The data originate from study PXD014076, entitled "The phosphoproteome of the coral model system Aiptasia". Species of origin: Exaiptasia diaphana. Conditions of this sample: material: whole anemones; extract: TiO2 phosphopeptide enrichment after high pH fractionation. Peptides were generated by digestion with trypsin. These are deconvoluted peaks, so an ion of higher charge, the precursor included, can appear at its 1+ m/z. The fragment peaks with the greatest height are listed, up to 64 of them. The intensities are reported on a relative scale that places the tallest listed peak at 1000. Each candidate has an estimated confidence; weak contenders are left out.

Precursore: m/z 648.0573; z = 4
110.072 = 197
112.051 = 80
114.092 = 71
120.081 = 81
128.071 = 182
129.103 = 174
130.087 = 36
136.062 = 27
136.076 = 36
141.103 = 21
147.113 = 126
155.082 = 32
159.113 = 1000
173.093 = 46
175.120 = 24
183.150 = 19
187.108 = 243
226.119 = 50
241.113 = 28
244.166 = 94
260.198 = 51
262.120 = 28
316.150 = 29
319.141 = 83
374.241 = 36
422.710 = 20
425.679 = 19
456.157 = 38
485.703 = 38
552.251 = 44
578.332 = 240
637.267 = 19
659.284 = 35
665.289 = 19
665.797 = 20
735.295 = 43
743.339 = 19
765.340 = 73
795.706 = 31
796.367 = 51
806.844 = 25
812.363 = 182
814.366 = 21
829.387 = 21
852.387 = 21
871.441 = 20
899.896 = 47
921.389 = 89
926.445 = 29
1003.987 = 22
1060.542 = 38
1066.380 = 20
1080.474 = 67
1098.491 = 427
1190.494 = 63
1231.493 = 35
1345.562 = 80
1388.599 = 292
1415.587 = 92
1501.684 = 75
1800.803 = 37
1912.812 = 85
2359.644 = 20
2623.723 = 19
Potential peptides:
1) SVEMHHEALT(ph)EAIPGDNVGFNIK isolated at M+1 (prob. 90%)
Elemental formula: C109H171N30O39PS
Explained intensity: 47%
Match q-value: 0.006
Protein match: Elongation factor 1-alpha (A0A913XGE3)
Protein positions: 300-322
Order not fixed by the main ion series: S1-V2, M4-E7, L9-I13, P14-V18, G19-F20
Fragment matches:
m/z 159.113: a2
m/z 187.108: b2
m/z 578.332: y5
m/z 110.072: immonium H
m/z 129.103: y1-18
m/z 147.113: y1
m/z 921.389: b8
m/z 319.141: int. GFN
m/z 120.081: immonium F
m/z 260.198: y2
m/z 1060.542: y10
m/z 130.087: y1-17
m/z 374.241: y3
m/z 155.082: int. PG
m/z 316.150: b3
m/z 262.120: int. FN
m/z 425.679: b7(2+)